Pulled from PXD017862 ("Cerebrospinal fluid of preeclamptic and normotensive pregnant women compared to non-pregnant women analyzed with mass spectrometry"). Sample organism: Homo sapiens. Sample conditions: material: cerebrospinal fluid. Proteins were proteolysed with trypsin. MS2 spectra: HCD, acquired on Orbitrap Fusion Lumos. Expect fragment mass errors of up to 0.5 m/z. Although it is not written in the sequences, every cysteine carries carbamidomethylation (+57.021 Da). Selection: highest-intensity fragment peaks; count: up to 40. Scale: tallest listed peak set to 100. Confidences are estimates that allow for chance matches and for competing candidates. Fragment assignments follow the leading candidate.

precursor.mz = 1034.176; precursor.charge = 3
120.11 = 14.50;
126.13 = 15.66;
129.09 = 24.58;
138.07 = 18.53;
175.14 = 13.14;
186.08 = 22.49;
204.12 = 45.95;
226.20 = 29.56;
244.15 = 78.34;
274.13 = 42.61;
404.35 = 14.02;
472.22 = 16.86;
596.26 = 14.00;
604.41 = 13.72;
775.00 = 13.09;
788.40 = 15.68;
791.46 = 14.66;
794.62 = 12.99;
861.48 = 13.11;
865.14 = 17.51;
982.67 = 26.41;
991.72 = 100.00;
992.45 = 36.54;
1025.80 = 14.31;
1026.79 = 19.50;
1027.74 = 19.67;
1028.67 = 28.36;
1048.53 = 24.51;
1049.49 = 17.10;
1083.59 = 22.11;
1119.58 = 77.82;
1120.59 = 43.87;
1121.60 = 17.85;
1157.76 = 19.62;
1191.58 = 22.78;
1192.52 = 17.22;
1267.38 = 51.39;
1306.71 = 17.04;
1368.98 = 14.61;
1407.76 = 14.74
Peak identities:
120.11 Imm-F
175.14 y1
404.35 y3
596.26 y10(2+)
604.41 y5
788.40 b7
861.48 y7
865.14 y15(2+)
982.67 y18-H2O(2+)
991.72 y18(2+) or y27(3+)
1026.79 y19(2+)
1048.53 b9
1049.49 b9 iso1
1083.59 y20(2+)
1119.58 b10
1191.58 y10
1192.52 y10 iso1
1306.71 y11
1407.76 y12
Plausible peptides:
#1 KLSENTDFLAPGVSSFTDSNQ[Deamidated]QESITKR (fair)
#2 KLSENTDFLAPGVSSFTDSN[Deamidated]QQESITKR (speculative)
Positional isomers that this scan does not fully resolve.
From protein: SPARC-like protein 1 (SPARCL1, Q14515)
Position in protein: 133-160
Protein's organism: Homo sapiens
Measured neutral mass: 3099.506 Da